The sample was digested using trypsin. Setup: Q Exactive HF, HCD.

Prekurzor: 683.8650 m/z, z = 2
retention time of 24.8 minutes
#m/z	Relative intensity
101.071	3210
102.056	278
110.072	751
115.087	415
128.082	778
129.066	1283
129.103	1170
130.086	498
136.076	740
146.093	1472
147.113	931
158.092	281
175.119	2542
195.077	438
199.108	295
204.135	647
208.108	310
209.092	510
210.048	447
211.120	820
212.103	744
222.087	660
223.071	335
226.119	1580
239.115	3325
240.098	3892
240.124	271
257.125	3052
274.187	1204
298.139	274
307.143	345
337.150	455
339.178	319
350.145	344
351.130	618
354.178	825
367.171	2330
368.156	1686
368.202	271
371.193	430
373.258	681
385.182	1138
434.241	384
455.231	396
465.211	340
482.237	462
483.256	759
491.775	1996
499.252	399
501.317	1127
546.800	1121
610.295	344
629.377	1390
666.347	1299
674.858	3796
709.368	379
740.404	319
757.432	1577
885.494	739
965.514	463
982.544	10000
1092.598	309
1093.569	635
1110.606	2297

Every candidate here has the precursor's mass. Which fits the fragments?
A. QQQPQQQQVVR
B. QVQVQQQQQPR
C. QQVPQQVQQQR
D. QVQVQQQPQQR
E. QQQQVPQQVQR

Selected: A, QQQPQQQQVVR.

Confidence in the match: near certain
Fragment annotation: y8 982.54 | b2-NH3 240.10 | p-H2O^2 674.86 | b2-H2O 239.12 | a1 101.07 | b2 257.13 | y1 175.12 | b3-H2O 367.17 | y9 1110.61 | y8^2 491.78 | b3-NH3 368.16 | QP internal 226.12 | y6 757.43 | y5 629.38 | y2 274.19 | b3 385.18 | y4 501.32 | QQP internal 354.18 | y8-NH3^2 483.26 | y7 885.49 | y3 373.26 | y9-NH3 1093.57 | y8-NH3 965.51 | b4 482.24 | PQQQQV internal 709.37 | b5 610.30 | b4-NH3 465.21 | y6-NH3 740.40 | y1-NH3 158.09